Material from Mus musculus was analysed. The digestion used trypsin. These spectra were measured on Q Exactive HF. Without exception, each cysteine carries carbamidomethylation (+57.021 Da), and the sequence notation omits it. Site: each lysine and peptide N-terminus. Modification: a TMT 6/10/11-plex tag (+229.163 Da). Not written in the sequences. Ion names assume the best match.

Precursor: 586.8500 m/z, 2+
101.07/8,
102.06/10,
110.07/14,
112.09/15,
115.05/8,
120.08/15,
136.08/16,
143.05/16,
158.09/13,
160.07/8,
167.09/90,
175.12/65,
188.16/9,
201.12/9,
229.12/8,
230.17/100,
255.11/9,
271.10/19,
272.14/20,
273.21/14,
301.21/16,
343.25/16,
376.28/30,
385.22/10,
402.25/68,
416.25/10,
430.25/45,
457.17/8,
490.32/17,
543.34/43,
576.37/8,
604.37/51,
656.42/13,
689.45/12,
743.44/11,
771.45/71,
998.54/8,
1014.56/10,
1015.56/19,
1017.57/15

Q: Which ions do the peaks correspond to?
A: imm(E) 102.06, imm(R-NH3) 112.09, y1-NH3+ 158.09, y1+ 175.12, int(LD-CO) 201.12, int(LD) 229.12, cleaved tag 230.17, y2-NH3+ 272.14, a1+ 273.21, b1+ 301.21, y3-NH3+ 385.22, y3+ 402.25, b2+ 430.25, b3+ 543.34, b4+ 656.42, y6+ 743.44, b5+ 771.45

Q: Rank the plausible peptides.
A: AELLDLNR (99%)

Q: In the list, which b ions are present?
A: b1, b2, b3, b4 and b5.

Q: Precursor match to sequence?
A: Against the calculated m/z of 586.8455, the error is +7.7 ppm.